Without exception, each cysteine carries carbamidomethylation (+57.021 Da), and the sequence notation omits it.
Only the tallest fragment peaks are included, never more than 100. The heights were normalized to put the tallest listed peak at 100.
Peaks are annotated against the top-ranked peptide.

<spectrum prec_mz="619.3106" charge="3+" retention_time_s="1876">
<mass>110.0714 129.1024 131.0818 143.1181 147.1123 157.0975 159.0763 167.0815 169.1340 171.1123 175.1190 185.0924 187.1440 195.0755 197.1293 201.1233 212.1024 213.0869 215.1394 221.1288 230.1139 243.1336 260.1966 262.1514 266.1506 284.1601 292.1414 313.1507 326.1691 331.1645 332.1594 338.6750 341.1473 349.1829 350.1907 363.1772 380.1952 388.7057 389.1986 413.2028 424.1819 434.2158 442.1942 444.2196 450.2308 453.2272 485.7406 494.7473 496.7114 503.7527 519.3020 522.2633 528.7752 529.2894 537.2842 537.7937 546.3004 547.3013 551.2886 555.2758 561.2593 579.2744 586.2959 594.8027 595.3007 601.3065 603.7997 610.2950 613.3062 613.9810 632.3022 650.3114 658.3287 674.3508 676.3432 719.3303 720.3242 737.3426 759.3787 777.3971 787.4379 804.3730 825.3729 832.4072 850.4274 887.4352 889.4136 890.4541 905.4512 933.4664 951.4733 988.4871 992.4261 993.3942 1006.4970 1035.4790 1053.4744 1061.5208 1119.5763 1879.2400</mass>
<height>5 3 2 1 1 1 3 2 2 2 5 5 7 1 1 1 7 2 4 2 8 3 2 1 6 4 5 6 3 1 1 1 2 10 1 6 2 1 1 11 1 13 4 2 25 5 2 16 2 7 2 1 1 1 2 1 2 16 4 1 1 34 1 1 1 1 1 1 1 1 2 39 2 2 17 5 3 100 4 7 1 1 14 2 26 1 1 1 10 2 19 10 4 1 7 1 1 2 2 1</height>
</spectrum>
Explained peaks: 175.1190 is y1; 262.1514 is y2; 349.1829 is y3; 450.2308 is y4; 579.2744 is y5; 650.3114 is y6; 737.3426 is y7; 850.4274 is y8; 951.4733 is y9; 522.2633 is y15^3+; 292.1414 is b3; 363.1772 is b4; 434.2158 is b5; 547.3013 is b6; 676.3432 is b7; 338.6750 is b7^2+; 777.3971 is b8; 389.1986 is b8^2+; 905.4512 is b9; 453.2272 is b9^2+; 1006.4970 is b10; 503.7527 is b10^2+; 1119.5763 is b11; 332.1594 is y3-NH3; 561.2593 is y5-H2O; 632.3022 is y6-H2O; 719.3303 is y7-H2O; 720.3242 is y7-NH3; 933.4664 is y9-H2O; 1061.5208 is y10-H2O; 529.2894 is b6-H2O; 658.3287 is b7-H2O; 759.3787 is b8-H2O; 380.1952 is b8-H2O^2+; 887.4352 is b9-H2O; 444.2196 is b9-H2O^2+; 988.4871 is b10-H2O; 494.7473 is b10-H2O^2+; 551.2886 is b11-H2O^2+; 594.8027 is b12-H2O^2+; 595.3007 is b12-NH3^2+; 519.3020 is a6; 613.3062 is parent-H2O^3+; 131.0818 is internal SA-CO; 159.0763 is internal SA; 187.1440 is internal TL-CO; 197.1293 is internal TL-H2O; 201.1233 is internal LS; 212.1024 is internal TQ-H2O; 215.1394 is internal TL; 230.1139 is internal TQ; 243.1336 is internal LE; 313.1507 is internal TQT-H2O; 331.1645 is internal TQT; 110.0714 is immonium H
Proposed sequence: PGHAALETQTLSAETSSR
Estimated probability: 99%
Modifications: none | Theoretical neutral mass: 1854.9072 Da | Protein: Mucin-20 (MUC20, Q8N307) | Taxon: Homo sapiens | Order taken from the database: P1-H3

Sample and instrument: The biological material was derived from Homo sapiens. Fragmentation: HCD.